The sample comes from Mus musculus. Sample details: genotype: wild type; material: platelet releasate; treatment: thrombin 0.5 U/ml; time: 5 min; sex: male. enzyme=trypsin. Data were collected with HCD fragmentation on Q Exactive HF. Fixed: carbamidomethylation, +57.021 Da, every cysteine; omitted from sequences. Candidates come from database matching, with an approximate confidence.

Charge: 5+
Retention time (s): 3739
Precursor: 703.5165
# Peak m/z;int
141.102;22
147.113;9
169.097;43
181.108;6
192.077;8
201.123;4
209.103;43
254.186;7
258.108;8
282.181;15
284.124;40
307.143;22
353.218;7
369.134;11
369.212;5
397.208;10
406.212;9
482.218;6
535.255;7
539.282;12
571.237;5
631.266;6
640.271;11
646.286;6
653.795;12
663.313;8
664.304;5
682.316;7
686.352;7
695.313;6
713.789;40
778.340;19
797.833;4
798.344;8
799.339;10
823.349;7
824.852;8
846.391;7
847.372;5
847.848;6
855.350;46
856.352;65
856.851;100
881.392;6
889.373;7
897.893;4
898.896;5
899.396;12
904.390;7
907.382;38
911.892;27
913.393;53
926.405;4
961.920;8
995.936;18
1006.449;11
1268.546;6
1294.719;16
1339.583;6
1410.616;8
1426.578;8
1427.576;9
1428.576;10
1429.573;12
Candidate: AHCLSEVEHDTM[Oxidation]PADLPAIAADFVEDQEVCK (0.99)
Modifications: oxidation on M12 | Chemical formula: C148H229N39O54S3 | Calculated mass: 3512.5534 Da | Precursor error: -2.1 ppm | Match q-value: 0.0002 | Precursor neutral mass: 3512.546 Da | Order not fixed by the main ion series: A1-H2, S5-E8, H9-T11, P13-A14, P17-A18, D22-F23
Ions assigned: internal PA-CO at 141.102 | y1 at 147.113 | internal PA at 169.097 | a2 at 181.108 | internal LS at 201.123 | b2 at 209.103 | internal QE at 258.108 | internal LPA at 282.181 | internal PAD at 284.124 | y2 at 307.143 | internal PAIA at 353.218 | b3 at 369.134 | internal PADL at 397.208 | y3 at 406.212 | b4 at 482.218 | y4 at 535.255 | internal PAIAAD at 539.282 | b11-H2O^2+ at 631.266 | b11^2+ at 640.271 | y5-NH3 at 646.286 | y5 at 663.313 | b12^2+ at 713.789 | y6 at 778.340 | b14^2+ at 797.833 | b15^2+ at 855.350 | y7-H2O at 889.373 | y7 at 907.382 | b16^2+ at 911.892 | b8 at 926.405 | b18^2+ at 995.936 | y8 at 1006.449 | y10 at 1268.546 | y11 at 1339.583 | y12 at 1410.616 | b12 at 1426.578 | b12 M+1 at 1427.576 | b12 M+2 at 1428.576 | b12 M+3 at 1429.573